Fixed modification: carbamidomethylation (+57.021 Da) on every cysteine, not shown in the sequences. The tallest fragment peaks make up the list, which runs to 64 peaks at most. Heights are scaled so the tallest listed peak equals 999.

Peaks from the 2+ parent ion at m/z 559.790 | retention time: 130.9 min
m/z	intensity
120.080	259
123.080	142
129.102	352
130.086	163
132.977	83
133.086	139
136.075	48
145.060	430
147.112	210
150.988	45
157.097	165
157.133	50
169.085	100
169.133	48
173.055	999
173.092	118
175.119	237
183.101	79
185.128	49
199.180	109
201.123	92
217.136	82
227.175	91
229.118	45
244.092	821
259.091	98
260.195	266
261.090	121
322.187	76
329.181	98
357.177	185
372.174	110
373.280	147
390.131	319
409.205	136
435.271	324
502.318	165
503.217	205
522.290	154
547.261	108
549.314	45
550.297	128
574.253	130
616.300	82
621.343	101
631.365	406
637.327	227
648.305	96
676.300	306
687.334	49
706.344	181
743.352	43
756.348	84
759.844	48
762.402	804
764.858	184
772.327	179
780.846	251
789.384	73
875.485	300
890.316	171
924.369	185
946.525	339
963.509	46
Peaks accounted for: 129.102 is y1-H2O; 130.086 is y1-NH3; 145.060 is a1; 147.112 is y1; 157.133 is int. AL-CO; 173.055 is b1; 185.128 is int. AL; 199.180 is int. IL-CO; 227.175 is int. IL; 244.092 is b2; 259.091 is int. EE; 260.195 is y2; 261.090 is int. ME; 329.181 is a3; 357.177 is b3; 372.174 is int. EEI; 373.280 is y3; 390.131 is int. MEE; 502.318 is y4; 503.217 is int. LMEE; 631.365 is y5; 762.402 is y6; 875.485 is y7; 946.525 is y8
Best candidate: [Carbamyl]-EALMEEILK
Estimated confidence: 99%
Explained intensity: 57%
Bonds covered: 8 of 8

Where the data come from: Sample organism: Homo sapiens. The sample: run type: fraction series; strain: HEK293; material: cells; dose: 1 mg peptide; fraction: 01. Proteolytic enzyme: trypsin. Method used for fragmentation: HCD.